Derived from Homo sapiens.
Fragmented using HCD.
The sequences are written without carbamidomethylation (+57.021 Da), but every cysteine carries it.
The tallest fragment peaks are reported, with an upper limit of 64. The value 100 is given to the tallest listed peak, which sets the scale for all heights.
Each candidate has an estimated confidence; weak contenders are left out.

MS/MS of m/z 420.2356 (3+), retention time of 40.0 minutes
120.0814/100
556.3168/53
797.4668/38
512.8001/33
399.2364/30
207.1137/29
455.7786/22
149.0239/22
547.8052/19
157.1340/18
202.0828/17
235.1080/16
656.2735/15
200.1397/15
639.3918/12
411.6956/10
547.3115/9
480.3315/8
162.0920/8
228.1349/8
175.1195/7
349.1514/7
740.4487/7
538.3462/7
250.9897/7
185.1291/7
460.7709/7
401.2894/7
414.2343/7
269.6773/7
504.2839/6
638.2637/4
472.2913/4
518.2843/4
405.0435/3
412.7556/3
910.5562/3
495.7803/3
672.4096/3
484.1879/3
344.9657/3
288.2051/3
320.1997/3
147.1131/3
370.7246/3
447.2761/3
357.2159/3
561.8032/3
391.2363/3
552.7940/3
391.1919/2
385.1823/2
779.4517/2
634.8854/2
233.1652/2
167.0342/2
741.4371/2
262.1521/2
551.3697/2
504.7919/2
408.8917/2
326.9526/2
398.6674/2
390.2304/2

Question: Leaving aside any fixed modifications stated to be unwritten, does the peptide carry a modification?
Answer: No modification to report.

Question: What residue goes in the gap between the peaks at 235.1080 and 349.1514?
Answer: Spacing 114.0434 -> asparagine (N), residue mass 114.0429.

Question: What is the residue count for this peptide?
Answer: The peptide has 11 residues.

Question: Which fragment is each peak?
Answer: 175.1195 = y(1) | 288.2051 = y(2) | 401.2894 = y(3) | 538.3462 = y(4) | 269.6773 = y(4)²⁺ | 639.3918 = y(5) | 320.1997 = y(5)²⁺ | 740.4487 = y(6) | 370.7246 = y(6)²⁺ | 797.4668 = y(7) | 399.2364 = y(7)²⁺ | 910.5562 = y(8) | 455.7786 = y(8)²⁺ | 512.8001 = y(9)²⁺ | 556.3168 = y(10)²⁺ | 235.1080 = b(2) | 349.1514 = b(3) | 779.4517 = y(7)-H2O | 390.2304 = y(7)-H2O²⁺ | 504.2839 = y(9)-NH3²⁺ | 547.3115 = y(10)-H2O²⁺ | 547.8052 = y(10)-NH3²⁺ | 207.1137 = a(2) | 414.2343 = precursor-H2O³⁺ | 200.1397 = int. NL-CO | 202.0828 = int. SN | 228.1349 = int. NL | 120.0814 = immonium F

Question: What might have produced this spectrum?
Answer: FSNLGTTHLLR
Conf.: very high, 99%

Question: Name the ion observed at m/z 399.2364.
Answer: Identity of m/z 399.2364: y(7)²⁺ - the last 7 residues (GTTHLLR), charge 2+.

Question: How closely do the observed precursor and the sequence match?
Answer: The theoretical m/z is 420.2349, which gives an error of +1.6 ppm.

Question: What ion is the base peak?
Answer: m/z 120.0814: immonium F, the immonium ion of phenylalanine.